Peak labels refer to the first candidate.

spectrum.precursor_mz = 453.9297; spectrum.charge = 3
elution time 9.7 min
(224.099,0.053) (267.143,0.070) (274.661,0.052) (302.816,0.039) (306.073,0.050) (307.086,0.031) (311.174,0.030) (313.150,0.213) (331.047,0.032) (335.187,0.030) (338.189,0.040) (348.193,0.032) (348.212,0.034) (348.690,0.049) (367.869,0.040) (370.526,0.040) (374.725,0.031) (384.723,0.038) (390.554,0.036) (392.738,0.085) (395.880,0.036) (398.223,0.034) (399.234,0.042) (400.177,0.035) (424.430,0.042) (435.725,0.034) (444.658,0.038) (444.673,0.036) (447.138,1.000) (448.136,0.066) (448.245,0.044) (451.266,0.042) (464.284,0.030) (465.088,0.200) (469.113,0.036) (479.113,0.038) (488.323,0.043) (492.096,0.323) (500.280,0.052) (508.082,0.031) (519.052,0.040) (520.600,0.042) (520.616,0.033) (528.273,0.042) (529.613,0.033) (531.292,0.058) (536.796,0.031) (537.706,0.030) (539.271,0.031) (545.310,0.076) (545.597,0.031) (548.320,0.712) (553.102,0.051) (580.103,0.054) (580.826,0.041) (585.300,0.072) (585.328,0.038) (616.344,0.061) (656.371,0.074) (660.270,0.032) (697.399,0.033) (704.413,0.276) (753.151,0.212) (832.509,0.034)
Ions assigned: 451.266 (y3), 548.320 (y4), 274.661 (y4++), 704.413 (y6), 832.509 (y7), 580.826 (y11++), 616.344 (y12++), 399.234 (b5), 528.273 (b6), 656.371 (b7), 531.292 (y4-NH3), 311.174 (b4-NH3), 348.193 (b8-H2O++), 348.690 (b8-NH3++), 398.223 (b9-NH3++), 500.280 (a6)
Rank 1: KAGAAEKGVPLYR
Est. probability: 0.99
Other possibilities: -
Formula: C61H102N18O17
Calculated monoisotopic mass: 1358.7670 Da
Precursor mass error: +0.2 ppm
From protein: Beta-enolase (Eno3, P21550)
Measured neutral mass: 1358.767 Da

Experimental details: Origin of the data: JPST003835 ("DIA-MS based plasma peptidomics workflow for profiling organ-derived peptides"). The origin of the sample is Mus musculus. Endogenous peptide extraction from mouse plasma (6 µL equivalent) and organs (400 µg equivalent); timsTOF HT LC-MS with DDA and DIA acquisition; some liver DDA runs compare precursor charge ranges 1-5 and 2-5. Conditions of this sample: material: muscle; extract: endogenous peptide extract. No protease was added before measurement. Data were collected on timsTOF HT.